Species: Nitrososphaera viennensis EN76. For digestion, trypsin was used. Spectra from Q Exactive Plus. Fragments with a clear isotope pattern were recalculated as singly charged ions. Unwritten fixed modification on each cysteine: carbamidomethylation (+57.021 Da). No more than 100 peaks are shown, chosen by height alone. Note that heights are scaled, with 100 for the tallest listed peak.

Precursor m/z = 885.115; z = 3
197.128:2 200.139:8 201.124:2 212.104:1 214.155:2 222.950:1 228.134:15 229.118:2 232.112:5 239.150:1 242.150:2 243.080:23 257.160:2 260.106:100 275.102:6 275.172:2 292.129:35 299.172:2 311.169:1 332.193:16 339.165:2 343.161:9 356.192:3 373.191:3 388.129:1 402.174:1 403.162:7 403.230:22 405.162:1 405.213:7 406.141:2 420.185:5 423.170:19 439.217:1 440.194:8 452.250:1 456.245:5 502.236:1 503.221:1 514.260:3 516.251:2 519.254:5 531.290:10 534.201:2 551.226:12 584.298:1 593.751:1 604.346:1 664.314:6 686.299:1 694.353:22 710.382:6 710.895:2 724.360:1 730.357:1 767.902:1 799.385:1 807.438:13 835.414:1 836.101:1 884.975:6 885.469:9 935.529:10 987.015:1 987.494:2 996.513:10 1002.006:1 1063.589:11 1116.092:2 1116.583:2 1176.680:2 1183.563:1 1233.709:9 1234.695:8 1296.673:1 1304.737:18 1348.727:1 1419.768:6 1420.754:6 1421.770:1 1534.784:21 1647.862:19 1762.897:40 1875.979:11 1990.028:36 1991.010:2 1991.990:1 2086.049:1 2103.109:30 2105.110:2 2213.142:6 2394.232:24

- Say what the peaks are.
  275.17 y2 +QK, 332.19 y3 +G, 403.23 y4 +A, 531.29 y5 +Q, 694.35 y6 +Y, 807.44 y7 +I, 935.53 y8 +K, 1063.59 y9 +Q, 1176.68 y10 +L, 1233.71 y11 +G, 1304.74 y12 +A, 1419.77 y13 +D, 710.38 y13++, 1534.78 y14 +D, 767.90 y14++, 1647.86 y15 +I, 1762.90 y16 +D, 1875.98 y17 +I, 1990.03 y18 +N, 2103.11 y19 +I, 1116.09 y20++ +Q, 2394.23 y21 +Y, 260.11 b2 +MQ, 423.17 b3 +Y, 551.23 b4 +Q, 664.31 b5 +I, 257.16 y2-H2O, 514.26 y5-NH3, 339.17 y6-NH3++, 987.02 y18-NH3++, 2213.14 y20-H2O, 243.08 b2-NH3, 405.16 b3-H2O, 406.14 b3-NH3, 534.20 b4-NH3, 232.11 a2, 200.14 internal IN-CO, 201.12 internal ID-CO, 214.16 internal QI-CO, 228.13 internal IN, 229.12 internal ID, 242.15 internal QI, 292.13 internal QY, 299.17 internal GLQ, 343.16 internal NID, 356.19 internal QIN, 405.21 internal YQI, 420.19 internal QYQ, 456.25 internal INID, 519.25 internal YQIN

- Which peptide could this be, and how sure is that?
  MQYQINIDIDDAGLQKIYQAGQK [confident]

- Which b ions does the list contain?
  b2, b3, b4 and b5.